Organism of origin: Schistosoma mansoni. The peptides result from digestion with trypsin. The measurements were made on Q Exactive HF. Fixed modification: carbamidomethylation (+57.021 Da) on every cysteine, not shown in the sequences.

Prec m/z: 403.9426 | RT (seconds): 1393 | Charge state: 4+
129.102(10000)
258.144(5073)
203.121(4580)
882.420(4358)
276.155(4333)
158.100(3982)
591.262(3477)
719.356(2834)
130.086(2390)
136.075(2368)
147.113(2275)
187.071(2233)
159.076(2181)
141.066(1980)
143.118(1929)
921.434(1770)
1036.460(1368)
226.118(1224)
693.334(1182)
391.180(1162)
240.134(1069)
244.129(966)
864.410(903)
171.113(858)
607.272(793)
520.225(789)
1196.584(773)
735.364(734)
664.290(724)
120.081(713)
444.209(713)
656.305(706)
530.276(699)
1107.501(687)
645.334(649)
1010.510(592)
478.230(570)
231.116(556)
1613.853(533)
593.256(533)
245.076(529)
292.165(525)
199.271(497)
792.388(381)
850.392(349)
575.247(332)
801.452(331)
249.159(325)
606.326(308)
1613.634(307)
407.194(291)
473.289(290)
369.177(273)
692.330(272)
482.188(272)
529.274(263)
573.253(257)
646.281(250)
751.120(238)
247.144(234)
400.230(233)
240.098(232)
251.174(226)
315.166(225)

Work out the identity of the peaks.
- y1-18, 129.102
- y1-17, 130.086
- imm(Y), 136.075
- VA-28 internal, 143.118
- y1, 147.113
- AD-28 internal, 159.076
- VA internal, 171.113
- AD internal, 187.071
- a2, 203.121
- b2, 231.116
- DK internal, 244.129
- ED internal, 245.076
- y2-18, 258.144
- y2, 276.155
- KY internal, 292.165
- ADK internal, 315.166
- y3, 391.180
- DKY internal, 407.194
- KAED internal, 444.209
- ADKY internal, 478.230
- y4, 520.225
- y5-18, 573.253
- y5, 591.262
- y11(2+), 656.305
- y6, 719.356
- y7-18, 864.410
- y7, 882.420
- y8, 1010.510
- y10, 1196.584

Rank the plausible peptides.
MVADADKYKAEDEK
How sure: confident, 99%